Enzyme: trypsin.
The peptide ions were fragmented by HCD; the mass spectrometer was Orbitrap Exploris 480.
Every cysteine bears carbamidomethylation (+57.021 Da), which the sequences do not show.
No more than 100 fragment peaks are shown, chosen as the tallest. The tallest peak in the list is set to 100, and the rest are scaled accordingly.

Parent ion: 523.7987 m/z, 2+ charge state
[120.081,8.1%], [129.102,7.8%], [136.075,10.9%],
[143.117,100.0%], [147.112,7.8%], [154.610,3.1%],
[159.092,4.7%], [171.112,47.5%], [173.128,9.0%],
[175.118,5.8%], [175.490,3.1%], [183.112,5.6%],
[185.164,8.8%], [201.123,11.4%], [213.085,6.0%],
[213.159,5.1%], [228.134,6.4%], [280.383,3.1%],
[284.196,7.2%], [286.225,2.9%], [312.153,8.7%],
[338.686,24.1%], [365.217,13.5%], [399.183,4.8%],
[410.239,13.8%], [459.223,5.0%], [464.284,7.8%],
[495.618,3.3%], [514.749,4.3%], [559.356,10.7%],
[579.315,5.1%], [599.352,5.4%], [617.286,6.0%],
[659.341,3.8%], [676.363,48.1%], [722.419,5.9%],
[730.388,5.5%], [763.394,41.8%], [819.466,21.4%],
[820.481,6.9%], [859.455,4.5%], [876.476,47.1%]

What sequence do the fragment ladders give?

The neutral mass is 1045.583 Da for the 2+ precursor at m/z 523.7987.

y series from the C-terminal end, starting value H2O + H+ (19.018):
y1 147.112: +128.094 = K
y3 365.217: +218.105 = tentatively A + F, order unknown
y4 464.284: +99.067 = V
y5 579.315: +115.031 = D
y6 676.363: +97.048 = P
y7 763.394: +87.031 = S
y8 876.476: +113.082 = L/I
MH+ minus the last y ion: 170.11 = tentatively A + V, or G + L/I, order unknown

Series: b; read from: N-terminus; start: a proton (1.007):
b2 171.112: +170.105 = tentatively A + V, or G + L/I, order unknown
b3 284.196: +113.084 = L/I

From these steps alone: {170.105}LSPDV{218.105}K. L is written for L/I.

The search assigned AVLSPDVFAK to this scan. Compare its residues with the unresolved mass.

AV accounts for the 170.105 gap (calc. 170.106).
FA accounts for the 218.105 gap (calc. 218.106).
Its calculated mass is 1045.581 Da, and the precursor gives 1045.583.

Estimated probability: 99%
Explained peaks: 143.117: a2, 676.363: y6, 171.112: b2, 876.476: y8, 763.394: y7, 338.686: y6^2, 365.217: y3, 201.123: y2-NH3, 185.164: int. VL-CO, 312.153: int. PDV, 120.081: immonium F, 147.112: y1, 129.102: y1-H2O, 464.284: y4, 284.196: b3, 213.085: int. PD, 579.315: y5, 213.159: int. VL, 459.223: int. PDVF, 399.183: int. SPDV, 859.455: y8-NH3, 659.341: y6-NH3